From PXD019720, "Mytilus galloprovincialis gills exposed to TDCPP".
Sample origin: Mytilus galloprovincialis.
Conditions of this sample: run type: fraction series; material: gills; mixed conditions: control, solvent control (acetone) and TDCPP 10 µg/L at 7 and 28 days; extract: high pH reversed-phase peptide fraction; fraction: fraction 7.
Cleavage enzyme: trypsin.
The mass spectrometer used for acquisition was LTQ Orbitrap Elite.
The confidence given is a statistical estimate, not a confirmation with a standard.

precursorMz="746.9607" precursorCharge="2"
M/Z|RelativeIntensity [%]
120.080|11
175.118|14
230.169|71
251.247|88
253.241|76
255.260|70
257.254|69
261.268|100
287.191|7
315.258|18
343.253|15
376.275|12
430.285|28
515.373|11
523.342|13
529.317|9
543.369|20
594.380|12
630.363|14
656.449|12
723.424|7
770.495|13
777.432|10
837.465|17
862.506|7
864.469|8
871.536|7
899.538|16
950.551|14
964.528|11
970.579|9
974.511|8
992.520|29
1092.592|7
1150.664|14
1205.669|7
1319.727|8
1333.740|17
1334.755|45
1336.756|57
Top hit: (+229.16)-ISIINEAFK(+229.16) - 0.99
Mods: a TMT 6/10/11-plex tag on the N-terminus and a TMT 6/10/11-plex tag on K9
Molecular formula: C64[13C]8H119N13[15N]2O18
Share of listed intensity explained: 32%
Source protein: EF-hand domain-containing protein (MGAL_10B017415, A0A8B6ELY9)
Species: Mytilus galloprovincialis
Precursor neutral mass: 1491.907 Da
Residues whose order the peaks leave open: none
Labelled peaks:
* 376.28 = y(1)
* 523.34 = y(2)
* 594.38 = y(3)
* 723.42 = y(4)
* 837.47 = y(5)
* 950.55 = y(6)
* 1150.66 = y(8)
* 343.25 = b(1)
* 430.29 = b(2)
* 543.37 = b(3)
* 656.45 = b(4)
* 770.50 = b(5)
* 899.54 = b(6)
* 970.58 = b(7)
* 315.26 = a(1)
* 515.37 = a(3)
* 120.08 = imm(F)
* 230.17 = intact tag
Another precursor seems to contribute: (+229.16)-GLETFSQIIVR/2 at m/z 746.44, with y(1) 175.12, b(3) 529.32, b(4) 630.36, b(5) 777.43, b(6) 864.47, b(7) 992.52